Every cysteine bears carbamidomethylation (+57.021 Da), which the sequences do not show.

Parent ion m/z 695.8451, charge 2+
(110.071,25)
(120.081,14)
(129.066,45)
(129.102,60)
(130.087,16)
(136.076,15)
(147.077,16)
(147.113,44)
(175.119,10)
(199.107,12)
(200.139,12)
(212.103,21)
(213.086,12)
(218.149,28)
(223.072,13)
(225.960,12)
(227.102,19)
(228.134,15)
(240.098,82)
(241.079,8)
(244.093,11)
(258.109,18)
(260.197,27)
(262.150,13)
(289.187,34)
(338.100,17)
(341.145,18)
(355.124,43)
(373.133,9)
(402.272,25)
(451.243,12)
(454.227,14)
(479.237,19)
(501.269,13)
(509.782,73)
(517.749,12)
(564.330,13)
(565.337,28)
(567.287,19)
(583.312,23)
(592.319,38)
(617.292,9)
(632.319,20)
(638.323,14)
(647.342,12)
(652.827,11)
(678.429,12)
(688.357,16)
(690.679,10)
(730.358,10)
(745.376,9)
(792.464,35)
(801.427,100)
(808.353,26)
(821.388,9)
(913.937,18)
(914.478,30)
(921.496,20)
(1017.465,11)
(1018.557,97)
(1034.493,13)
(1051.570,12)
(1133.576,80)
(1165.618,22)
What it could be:
#1 EQDPENLYLAAK, confident
Modified residues: none; Molecular formula: C61H95N15O22; Theoretical neutral mass: 1389.6776 Da; Precursor error: -1.4 ppm; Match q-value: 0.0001; Protein: Interferon-induced protein with tetratricopeptide repeats 1-like (A0A8D3CND9); Residues: 216-227; Precursor neutral mass: 1389.676 Da
Ion assignments:
- 129.10: y_1-H2O
- 130.09: y_1-NH3
- 136.08: imm. Y
- 147.11: y_1
- 199.11: internal PE-CO
- 200.14: y_2-H2O
- 213.09: internal DP
- 218.15: y_2
- 227.10: internal PE
- 228.13: internal NL
- 240.10: b_2-H2O
- 241.08: b_2-NH3
- 244.09: internal QD
- 258.11: b_2
- 289.19: y_3
- 341.15: internal QDP
- 355.12: b_3-H2O
- 373.13: b_3
- 402.27: y_4
- 454.23: internal PENL
- 501.27: y_9-NH3^2
- 509.78: y_9^2
- 565.34: y_5
- 567.29: y_10^2
- 617.29: internal PENLY
- 678.43: y_6
- 792.46: y_7
- 808.35: b_7-H2O
- 921.50: y_8
- 1018.56: y_9
- 1133.58: y_10

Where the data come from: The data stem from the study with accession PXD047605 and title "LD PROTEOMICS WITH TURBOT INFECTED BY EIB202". The sample was sourced from Scophthalmus maximus. Conditions of this sample: material: liver lipid droplets; time: 48 hours post-injection; treatment: PBS injection (control). The digesting enzyme was trypsin. The measurements used Q Exactive HF as the mass spectrometer and HCD for fragmentation.